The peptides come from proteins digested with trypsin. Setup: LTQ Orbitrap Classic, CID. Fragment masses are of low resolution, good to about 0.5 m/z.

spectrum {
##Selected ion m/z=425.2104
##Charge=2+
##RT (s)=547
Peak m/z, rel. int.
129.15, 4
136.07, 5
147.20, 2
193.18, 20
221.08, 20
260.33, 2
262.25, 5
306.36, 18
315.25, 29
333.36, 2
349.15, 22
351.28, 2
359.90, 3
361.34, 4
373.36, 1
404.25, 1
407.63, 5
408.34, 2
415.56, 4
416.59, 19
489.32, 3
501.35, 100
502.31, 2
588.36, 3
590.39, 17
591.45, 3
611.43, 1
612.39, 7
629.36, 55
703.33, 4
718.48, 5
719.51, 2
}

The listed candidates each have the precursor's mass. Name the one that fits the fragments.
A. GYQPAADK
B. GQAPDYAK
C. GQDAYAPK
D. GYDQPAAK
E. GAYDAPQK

A fits best.

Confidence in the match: 90%
Assigned peaks:
mz,ion
129.15,y1-H2O
136.07,imm(Y)
147.20,y1
193.18,a2
221.08,b2
262.25,y2
306.36,y6-H2O++
315.25,y3-H2O or y6++
349.15,b3
416.59,p-H2O++
489.32,a5
501.35,y5
502.31,y5 isotope
588.36,b6
612.39,y6-NH3
629.36,y6
703.33,b7